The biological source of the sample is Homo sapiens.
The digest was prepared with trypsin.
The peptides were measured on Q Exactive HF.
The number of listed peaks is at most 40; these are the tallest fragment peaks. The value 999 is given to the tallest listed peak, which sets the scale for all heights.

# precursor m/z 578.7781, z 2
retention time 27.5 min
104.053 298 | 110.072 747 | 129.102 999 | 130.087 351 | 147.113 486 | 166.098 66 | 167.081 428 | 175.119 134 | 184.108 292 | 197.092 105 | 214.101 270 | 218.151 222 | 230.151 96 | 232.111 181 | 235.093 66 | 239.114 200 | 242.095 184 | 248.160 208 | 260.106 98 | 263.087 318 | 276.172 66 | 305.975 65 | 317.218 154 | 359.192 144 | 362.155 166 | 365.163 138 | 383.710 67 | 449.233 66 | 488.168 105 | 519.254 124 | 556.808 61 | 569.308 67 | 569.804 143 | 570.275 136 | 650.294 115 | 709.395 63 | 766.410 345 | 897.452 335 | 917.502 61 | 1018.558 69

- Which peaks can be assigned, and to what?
  104.053 is imm M | 129.102 is y1-H2O | 130.087 is y1-NH3 | 147.113 is y1 | 230.151 is y2-H2O | 232.111 is a2 | 242.095 is b2-H2O | 248.160 is y2 | 260.106 is b2 | 359.192 is y3-H2O | 383.710 is y7++ | 449.233 is y8++ | 488.168 is b5-NH3 | 709.395 is y6 | 766.410 is y7 | 897.452 is y8

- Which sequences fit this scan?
  QMMGGFKETK
P(correct): 0.99

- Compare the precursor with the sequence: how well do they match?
  Calculated m/z: 578.7781; error: 0.0 ppm.

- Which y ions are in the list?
  y1, y2, y6, y7 and y8.

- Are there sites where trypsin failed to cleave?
  No cut occurred after K7, so the count is 1.